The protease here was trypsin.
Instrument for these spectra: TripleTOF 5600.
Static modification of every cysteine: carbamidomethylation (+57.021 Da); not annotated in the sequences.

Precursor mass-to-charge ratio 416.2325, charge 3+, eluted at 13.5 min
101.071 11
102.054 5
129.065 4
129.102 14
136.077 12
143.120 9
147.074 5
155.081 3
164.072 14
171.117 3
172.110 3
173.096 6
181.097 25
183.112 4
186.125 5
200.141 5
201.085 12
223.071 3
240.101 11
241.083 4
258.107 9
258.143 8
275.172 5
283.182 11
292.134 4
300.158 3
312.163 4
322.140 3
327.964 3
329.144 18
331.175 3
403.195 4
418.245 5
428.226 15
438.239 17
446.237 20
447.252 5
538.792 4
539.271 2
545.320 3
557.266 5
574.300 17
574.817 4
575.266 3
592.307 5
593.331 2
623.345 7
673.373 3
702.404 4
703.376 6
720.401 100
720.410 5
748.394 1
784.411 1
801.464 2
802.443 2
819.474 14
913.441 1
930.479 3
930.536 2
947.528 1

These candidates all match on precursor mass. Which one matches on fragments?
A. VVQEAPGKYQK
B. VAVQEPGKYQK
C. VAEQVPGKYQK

Answer: C

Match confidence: 99%
Explained peaks: 720.401 -> y6 | 446.237 -> internal-PGKY | 329.144 -> internal-AEQ | 574.300 -> y10^2 | 438.239 -> y3 | 819.474 -> y7 | 129.102 -> y1-18 | 136.077 -> immonium Y | 201.085 -> internal-AE | 101.071 -> immonium Q | 258.107 -> internal-EQ | 143.120 -> a2 | 258.143 -> y2-17 | 623.345 -> y5 | 703.376 -> y6-17 | 102.054 -> immonium E | 275.172 -> y2 | 186.125 -> internal-GK | 538.792 -> y9^2 | 155.081 -> internal-PG | 300.158 -> b3 | 802.443 -> y7-17 | 947.528 -> y8